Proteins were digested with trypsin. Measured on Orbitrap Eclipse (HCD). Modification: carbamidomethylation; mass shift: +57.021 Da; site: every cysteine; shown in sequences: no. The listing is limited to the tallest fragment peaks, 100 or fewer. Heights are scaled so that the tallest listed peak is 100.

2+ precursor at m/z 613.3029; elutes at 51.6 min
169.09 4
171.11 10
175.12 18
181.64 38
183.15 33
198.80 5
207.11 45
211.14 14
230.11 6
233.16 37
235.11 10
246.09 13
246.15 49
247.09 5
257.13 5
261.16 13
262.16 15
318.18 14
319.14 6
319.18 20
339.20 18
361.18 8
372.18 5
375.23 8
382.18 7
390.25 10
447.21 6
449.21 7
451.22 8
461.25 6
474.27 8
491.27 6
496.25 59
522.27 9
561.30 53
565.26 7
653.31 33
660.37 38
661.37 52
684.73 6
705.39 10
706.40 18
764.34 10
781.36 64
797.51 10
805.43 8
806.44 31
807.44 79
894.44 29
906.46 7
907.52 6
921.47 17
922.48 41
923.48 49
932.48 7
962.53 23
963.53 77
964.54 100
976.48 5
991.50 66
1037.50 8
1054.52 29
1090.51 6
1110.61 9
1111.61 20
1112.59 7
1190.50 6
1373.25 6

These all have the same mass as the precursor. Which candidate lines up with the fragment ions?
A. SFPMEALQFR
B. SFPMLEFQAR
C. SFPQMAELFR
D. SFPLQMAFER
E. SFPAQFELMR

Answer: D
Matched fragment ions of the b and y series: 5 for A, 6 for B, 6 for C, 8 for D and 5 for E.

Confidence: 99%
Ions assigned: 175.12: y1; 207.11: a2; 235.11: b2; 339.20: internal PLQ; 382.18: y6-H2O++; 496.25: y8++; 522.27: y4; 653.31: y5; 764.34: y6-NH3; 781.36: y6; 894.44: y7; 991.50: y8